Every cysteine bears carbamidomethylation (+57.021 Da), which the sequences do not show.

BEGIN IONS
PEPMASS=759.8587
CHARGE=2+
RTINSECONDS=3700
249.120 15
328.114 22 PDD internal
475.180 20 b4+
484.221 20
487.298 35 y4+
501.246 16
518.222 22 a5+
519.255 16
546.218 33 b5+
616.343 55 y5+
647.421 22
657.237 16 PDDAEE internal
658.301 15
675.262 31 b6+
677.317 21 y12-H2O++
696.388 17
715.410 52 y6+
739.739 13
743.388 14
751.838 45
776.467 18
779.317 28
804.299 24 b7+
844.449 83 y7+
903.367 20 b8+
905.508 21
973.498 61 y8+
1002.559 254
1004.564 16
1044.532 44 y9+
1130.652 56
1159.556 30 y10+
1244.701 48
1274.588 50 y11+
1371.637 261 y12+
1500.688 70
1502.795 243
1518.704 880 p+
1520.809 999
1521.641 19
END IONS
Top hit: FPDDAEEVEAQLR 99%
Modified residues: none | Molecular formula: C65H99N17O25 | Monoisotopic mass: 1517.6998 Da | Share of listed intensity explained: 47% | Bonds covered: 9 of 12 | Observed mass: 1517.703 Da

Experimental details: Proteolytic enzyme: trypsin. The mass spectrometer was timsTOF Pro.